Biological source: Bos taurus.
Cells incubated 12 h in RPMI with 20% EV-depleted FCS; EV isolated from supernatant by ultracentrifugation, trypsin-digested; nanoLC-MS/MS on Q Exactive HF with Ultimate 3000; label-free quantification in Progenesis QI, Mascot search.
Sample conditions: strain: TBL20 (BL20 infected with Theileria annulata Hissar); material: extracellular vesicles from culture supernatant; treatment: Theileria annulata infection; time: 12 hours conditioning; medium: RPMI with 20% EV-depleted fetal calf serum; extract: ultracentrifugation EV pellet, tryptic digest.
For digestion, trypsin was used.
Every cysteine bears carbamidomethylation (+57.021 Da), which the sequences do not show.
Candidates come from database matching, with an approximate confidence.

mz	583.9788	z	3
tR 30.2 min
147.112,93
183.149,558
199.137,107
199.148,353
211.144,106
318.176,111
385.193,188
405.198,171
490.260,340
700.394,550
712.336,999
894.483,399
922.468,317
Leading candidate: NNRPTEPIQPIATNGK 0.99
Precursor mass error: -1.4 ppm | Explained intensity: 80% | Bonds covered: 8 of 15 | Source protein: Leucyl-cystinyl aminopeptidase (LNPEP, A0A3Q1MG97) | Species: Bos taurus | Measured neutral mass: 1748.915 Da | Order not fixed by the main ion series: N1-R3, P4-E6, P10-I11, A12-T13, N14-G15
Fragment matches: 147.112 = y1, 183.149 = PI-CO internal, 211.144 = PI internal, 318.176 = y3, 385.193 = b3, 405.198 = b7^2, 490.260 = y5, 700.394 = y7, 712.336 = b6, 922.468 = b8